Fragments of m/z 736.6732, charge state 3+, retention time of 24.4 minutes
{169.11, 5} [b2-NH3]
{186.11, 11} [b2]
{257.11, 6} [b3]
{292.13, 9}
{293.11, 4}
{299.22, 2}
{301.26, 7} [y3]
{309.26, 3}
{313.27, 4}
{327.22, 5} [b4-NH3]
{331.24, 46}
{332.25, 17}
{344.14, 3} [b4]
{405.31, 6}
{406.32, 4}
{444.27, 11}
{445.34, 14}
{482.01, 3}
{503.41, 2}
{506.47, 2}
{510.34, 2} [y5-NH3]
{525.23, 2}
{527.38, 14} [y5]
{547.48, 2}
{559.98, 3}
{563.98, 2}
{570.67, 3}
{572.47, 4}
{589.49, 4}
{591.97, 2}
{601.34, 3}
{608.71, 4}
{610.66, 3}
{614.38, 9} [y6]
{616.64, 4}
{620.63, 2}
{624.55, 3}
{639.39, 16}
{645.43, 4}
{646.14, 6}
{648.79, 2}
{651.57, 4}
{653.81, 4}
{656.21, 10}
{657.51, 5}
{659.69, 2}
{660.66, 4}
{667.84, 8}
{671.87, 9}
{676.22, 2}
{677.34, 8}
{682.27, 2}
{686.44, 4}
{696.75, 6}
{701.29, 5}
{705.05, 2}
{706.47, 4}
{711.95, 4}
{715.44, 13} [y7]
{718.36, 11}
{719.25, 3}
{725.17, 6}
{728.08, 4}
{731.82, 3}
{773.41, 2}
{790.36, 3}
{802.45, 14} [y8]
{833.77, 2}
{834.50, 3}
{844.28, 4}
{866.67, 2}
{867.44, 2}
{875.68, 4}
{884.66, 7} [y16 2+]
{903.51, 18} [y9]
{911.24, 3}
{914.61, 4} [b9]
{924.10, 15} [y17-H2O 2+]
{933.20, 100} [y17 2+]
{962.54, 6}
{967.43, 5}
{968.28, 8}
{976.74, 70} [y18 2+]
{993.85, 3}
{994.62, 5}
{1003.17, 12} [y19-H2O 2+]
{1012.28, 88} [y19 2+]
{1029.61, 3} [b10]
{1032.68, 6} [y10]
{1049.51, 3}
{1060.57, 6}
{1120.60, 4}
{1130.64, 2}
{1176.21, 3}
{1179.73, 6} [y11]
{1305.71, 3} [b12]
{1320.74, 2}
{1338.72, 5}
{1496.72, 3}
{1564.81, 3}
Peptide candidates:
* GQASPTSREDFETSTSPEGPK - 0.99
Chemical formula: C91H142N26O38
Explained intensity: 52%
Bonds covered: 13 of 20
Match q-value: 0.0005

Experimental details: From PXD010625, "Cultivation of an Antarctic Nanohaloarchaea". Sample conditions: run type: fraction series; organism: Candidatus Nanohaloarchaeum antarcticus with Halorubrum lacusprofundi (enrichment co-culture); material: cells (whole cell protein extract); extract: SDS-PAGE gel slice, in-gel trypsin digest; fraction: gel slice 175-315 kDa. Digested with trypsin. The measurements were made on Orbitrap Fusion Lumos. The fragment scans are low resolution (about ±0.5 m/z).